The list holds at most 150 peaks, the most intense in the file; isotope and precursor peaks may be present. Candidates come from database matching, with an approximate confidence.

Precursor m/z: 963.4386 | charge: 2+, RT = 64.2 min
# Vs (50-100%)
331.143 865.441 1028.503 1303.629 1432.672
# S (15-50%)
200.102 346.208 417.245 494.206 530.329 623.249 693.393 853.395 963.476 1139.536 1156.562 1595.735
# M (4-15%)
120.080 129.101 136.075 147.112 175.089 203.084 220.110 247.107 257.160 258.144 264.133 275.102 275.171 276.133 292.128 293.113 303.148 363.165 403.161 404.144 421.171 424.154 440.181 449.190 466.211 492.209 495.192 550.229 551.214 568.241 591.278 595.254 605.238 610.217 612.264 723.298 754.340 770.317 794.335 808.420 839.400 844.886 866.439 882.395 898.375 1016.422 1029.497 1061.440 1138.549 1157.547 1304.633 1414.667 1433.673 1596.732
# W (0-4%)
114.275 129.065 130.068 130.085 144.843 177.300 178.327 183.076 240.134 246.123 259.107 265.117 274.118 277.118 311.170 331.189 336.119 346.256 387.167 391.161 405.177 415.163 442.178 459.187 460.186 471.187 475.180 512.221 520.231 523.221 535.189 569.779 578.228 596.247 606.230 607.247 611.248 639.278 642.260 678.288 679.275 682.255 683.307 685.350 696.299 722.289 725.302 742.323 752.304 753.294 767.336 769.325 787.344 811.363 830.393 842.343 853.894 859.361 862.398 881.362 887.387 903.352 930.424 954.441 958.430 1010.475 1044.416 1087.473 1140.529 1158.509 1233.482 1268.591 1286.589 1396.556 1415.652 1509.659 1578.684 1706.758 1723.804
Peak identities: y(1)+ (147.112), y(2)+ (275.171), y(3)+ (346.208), y(4)+ (417.245), y(5)+ (530.329), y(6)+ (693.393), y(7)+ (808.420), y(8)+ (865.441), y(9)+ (1028.503), y(10)+ (1156.562), y(11)+ (1303.629), y(12)+ (1432.672), y(13)+ (1595.735), y(14)+ (1723.804), y(14)++ (862.398), b(2)+ (203.084), b(3)+ (331.143), b(4)+ (494.206), b(5)+ (623.249), b(6)+ (770.317), b(7)+ (898.375), b(8)+ (1061.440), b(10)+ (1233.482), b(11)+ (1396.556), y(1)-H2O+ (129.101), y(1)-NH3+ (130.085), y(2)-H2O+ (257.160), y(2)-NH3+ (258.144), y(10)-H2O+ (1138.549), y(10)-NH3+ (1139.536), y(10)-H2O++ (569.779), y(12)-H2O+ (1414.667), y(12)-NH3+ (1415.652), y(14)-NH3+ (1706.758), y(14)-H2O++ (853.395), b(5)-H2O+ (605.238), b(6)-H2O+ (752.304), b(6)-NH3+ (753.294), b(8)-NH3+ (1044.416), a(2)+ (175.089), a(3)+ (303.148), a(4)+ (466.211), a(5)+ (595.254), a(6)+ (742.323), precursor-H2O++ (954.441), AQ internal (200.102), EF-H2O internal (259.107), QY-CO internal (264.133), YE-CO internal (265.117), YE-H2O internal (275.102), FQ internal (276.133), EF internal (277.118), QY internal (292.128), YE internal (293.113), YGD internal (336.119), AQY internal (363.165), EFQ-H2O internal (387.167), QYE-H2O internal (403.161), EFQ internal (405.177), QYE internal (421.171), YEF internal (440.181), AQYE internal (492.209), QYEF internal (568.241), Imm-F (120.080), Imm-Y (136.075), y(14)-H2O++ M+1 (853.894), y(8)+ M+1 (866.439), y(9)+ M+1 (1029.497), y(10)-NH3+ M+1 (1140.529), y(11)+ M+1 (1304.633), y(12)+ M+1 (1433.673), y(13)+ M+1 (1596.732)
Peptide call: MAQYEFQYGDYLAAQK
Confidence: 0.99
Not ruled out: none found
Modifications: none
Monoisotopic mass: 1924.8665 Da
Precursor mass error: -2.0 ppm
Bond coverage: 14 of 15
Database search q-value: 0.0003
Stretches of unproven order: M1-A2

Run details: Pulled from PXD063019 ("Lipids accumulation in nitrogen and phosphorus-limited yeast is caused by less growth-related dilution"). Organisms in this study: Yarrowia lipolytica and Rhodotorula toruloides. Experimental condition: strain: IFO0880; material: cells; method: label-free data-dependent acquisition, Orbitrap Fusion Lumos. The digest was prepared with trypsin. Ions fragmented via HCD.